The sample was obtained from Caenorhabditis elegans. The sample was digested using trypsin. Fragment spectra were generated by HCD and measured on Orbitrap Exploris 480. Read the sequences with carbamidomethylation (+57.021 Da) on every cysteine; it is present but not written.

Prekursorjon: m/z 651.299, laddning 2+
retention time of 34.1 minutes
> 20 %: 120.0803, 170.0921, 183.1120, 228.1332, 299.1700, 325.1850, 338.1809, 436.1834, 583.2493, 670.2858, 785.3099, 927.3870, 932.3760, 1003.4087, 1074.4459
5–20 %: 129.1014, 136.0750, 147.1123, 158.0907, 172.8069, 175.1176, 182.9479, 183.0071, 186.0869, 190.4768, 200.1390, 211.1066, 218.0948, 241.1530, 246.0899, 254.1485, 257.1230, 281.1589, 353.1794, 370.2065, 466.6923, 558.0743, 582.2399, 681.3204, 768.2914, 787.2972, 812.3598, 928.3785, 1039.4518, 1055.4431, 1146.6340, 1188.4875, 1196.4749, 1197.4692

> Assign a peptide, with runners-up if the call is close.
LNAAFN[+0.9840]SFCEK
Reliability: high

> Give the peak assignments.
120.08 (F immonium), 129.10 (y1-H2O), 147.11 (y1), 158.09 (int. NA-CO), 186.09 (int. NA), 200.14 (a2), 211.11 (b2-NH3), 228.13 (b2), 257.12 (int. NAA), 281.16 (b3-H2O), 299.17 (b3), 353.18 (b4-NH3), 370.21 (b4), 436.18 (y3), 466.69 (y7 2+), 583.25 (y4), 670.29 (y5), 785.31 (y6), 932.38 (y7), 1003.41 (y8), 1074.45 (y9), 1188.49 (y10)

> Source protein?
FACT complex subunit spt-16 (spt-16, Q9N5R9), residues 776 to 786.

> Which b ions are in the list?
b2, b3 and b4.

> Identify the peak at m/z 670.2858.
The identity of the m/z 670.2858 peak is y5: the last 5 residues (SFCEK), charge 1+.